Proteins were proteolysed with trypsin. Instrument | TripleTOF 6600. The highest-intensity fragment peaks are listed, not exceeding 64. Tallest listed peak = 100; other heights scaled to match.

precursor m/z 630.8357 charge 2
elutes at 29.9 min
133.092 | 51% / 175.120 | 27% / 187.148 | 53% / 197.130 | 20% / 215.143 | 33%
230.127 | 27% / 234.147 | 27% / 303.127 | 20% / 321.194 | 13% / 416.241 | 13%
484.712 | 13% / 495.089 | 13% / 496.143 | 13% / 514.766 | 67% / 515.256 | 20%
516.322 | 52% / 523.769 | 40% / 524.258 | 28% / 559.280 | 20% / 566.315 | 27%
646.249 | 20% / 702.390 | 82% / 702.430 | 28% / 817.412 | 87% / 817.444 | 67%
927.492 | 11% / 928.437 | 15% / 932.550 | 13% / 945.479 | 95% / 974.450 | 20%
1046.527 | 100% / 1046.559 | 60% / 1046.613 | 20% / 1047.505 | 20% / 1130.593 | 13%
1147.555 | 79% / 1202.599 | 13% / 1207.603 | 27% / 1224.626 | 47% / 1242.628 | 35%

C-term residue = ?
Arginine, R.

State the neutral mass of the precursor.
(m/z − 1.00728) × 2 = 1259.657 Da.

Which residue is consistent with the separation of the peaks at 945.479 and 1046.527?
The observed gap, 101.048, agrees with the residue mass of threonine (T), 101.048.

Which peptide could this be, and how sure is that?
LTTQDWDLLR (0.99)

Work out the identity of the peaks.
| m/z | ion |
|---|---|
| 175.120 | y1 |
| 197.130 | b2-18 |
| 514.766 | y8-18^2+ |
| 515.256 | y8-17^2+ |
| 516.322 | y4 |
| 523.769 | y8^2+ |
| 559.280 | b5 |
| 702.390 | y5 |
| 817.412 | y6 |
| 928.437 | y7-17 |
| 945.479 | y7 |
| 1046.527 | y8 |
| 1147.555 | y9 |

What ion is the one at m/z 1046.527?
m/z 1046.527 is y8: the last 8 residues (TQDWDLLR), charge 1+.

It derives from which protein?
Palmitoyltransferase (T265_10024, A0A074Z3V2), residues 43 to 52.

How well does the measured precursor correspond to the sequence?
A theoretical m/z of 630.8328 puts the error at +4.6 ppm.